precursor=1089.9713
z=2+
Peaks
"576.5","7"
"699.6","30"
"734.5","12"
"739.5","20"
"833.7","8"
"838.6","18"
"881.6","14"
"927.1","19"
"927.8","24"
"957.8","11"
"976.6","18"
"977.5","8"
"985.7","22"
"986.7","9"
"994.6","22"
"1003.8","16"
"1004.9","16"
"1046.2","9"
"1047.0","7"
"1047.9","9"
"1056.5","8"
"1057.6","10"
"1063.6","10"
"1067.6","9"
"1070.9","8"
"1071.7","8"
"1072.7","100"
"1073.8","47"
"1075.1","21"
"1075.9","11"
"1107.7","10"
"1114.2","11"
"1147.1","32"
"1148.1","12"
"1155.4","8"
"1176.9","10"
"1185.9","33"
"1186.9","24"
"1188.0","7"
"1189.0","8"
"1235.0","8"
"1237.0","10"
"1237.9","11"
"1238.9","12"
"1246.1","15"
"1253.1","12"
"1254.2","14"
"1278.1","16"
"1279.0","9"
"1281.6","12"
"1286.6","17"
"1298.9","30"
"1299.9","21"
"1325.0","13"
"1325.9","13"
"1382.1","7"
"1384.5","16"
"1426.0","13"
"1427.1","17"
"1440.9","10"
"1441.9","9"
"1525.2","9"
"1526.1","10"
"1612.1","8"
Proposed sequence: DADEDDGYLISFVYDEGAGK
Assignment confidence: strong, 90%
Also possible: n/a
Chemical formula: C95H135N21O38 | Monoisotopic mass: 2177.9277 Da | Matched intensity: 42% | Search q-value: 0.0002 | Protein: carotenoid 9,10-dioxygenase (CCD1B-2, D8T1H7) | Residues: 487-506 | Observed mass: 2177.928 Da | Residues the ladder does not order: D1-Y8, D15-K20
Assigned peaks: 576.5 -> y_6 | 739.5 -> y_7 | 838.6 -> y_8 | 985.7 -> y_9 | 1072.7 -> y_10 | 1185.9 -> y_11 | 1298.9 -> y_12 | 881.6 -> b_8 | 994.6 -> b_9 | 1107.7 -> b_10 | 1440.9 -> b_13 | 976.6 -> b_9-18 | 977.5 -> b_9-18 isotope | 986.7 -> y_9 isotope | 1073.8 -> y_10 isotope | 1186.9 -> y_11 isotope | 1299.9 -> y_12 isotope | 1441.9 -> b_13 isotope

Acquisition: Biological source: Selaginella moellendorffii. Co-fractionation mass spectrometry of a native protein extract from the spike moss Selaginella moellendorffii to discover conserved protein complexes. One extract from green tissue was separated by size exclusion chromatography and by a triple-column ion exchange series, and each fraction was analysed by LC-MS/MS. Proteins were subjected to digestion with trypsin. For these measurements the instrument was Orbitrap Fusion Lumos. Fragment tolerance: 0.5 m/z.